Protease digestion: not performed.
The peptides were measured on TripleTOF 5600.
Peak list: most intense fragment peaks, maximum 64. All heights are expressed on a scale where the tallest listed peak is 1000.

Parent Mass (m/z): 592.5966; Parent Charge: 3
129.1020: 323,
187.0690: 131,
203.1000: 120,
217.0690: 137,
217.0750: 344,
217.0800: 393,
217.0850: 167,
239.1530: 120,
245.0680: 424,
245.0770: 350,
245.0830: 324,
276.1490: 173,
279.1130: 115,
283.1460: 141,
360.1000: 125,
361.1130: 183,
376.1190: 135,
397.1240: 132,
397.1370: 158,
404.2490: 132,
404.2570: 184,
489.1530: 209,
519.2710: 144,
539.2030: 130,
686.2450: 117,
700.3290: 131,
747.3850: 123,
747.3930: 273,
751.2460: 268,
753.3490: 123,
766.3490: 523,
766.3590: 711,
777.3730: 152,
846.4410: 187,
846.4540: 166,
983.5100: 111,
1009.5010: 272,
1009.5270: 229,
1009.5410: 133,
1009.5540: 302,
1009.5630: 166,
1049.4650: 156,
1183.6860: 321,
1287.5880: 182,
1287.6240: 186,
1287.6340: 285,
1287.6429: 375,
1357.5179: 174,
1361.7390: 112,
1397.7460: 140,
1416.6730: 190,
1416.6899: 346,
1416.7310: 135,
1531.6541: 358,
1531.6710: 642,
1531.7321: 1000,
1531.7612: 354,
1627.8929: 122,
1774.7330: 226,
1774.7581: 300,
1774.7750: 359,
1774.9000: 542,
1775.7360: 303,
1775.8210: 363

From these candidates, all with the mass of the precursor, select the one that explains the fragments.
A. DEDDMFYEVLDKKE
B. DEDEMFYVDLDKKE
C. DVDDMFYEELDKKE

B, that is, DEDEMFYVDLDKKE.

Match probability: 99%
Fragment annotation:
mz,ion
217.0800,a2
245.0770,b2
276.1490,y2
360.1000,b3
376.1190,int(DEM)
404.2490,y3
489.1530,b4
519.2710,y4
700.3290,y11-NH3^2
747.3850,y6
766.3490,y12^2
846.4540,y7
1009.5270,y8
1287.6240,y10
1416.6730,y11
1531.6710,y12